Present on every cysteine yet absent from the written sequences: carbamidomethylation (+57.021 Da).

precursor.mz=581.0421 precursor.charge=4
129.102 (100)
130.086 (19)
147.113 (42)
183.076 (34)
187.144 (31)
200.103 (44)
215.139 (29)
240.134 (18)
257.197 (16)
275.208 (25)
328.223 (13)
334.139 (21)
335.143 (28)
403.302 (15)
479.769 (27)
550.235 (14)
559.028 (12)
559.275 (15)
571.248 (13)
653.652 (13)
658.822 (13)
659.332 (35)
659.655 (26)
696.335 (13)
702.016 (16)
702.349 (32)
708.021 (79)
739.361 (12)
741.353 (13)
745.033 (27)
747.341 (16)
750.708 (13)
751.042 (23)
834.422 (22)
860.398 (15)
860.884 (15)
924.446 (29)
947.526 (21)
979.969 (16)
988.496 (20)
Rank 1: AQFERDLQGRDEQSEEKKK, very likely
PTMs: none; Mass error: -0.6 ppm; Intensity explained: 45%; Bonds covered: 7 of 18; From protein: Myosin-9 (MYH9, P35579); Position in protein: 1567-1585; Observed mass: 2320.139 Da
Annotated peaks: y1-H2O 129.102, y1-NH3 130.086, y1 147.113, b2-NH3 183.076, b2 200.103, y2-H2O 257.197, y2 275.208, y3 403.302, b11++ 658.822, y17+++ 708.021, b6 747.341, y18+++ 750.708, y18+++ iso1 751.042

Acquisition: In terms of species, the sample is from Homo sapiens. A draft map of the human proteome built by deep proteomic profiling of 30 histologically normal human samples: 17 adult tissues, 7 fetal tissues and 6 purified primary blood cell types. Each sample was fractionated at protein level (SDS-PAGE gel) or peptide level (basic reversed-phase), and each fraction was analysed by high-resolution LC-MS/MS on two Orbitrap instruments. Conditions of this sample: clinical group: histologically normal; time: fetal; material: gut; extract: basic reversed-phase peptide fractionation; method: basic reversed-phase fractionation, LTQ Orbitrap Elite; fraction: 11. Cleaved with trypsin. Fragmentation was carried out by HCD.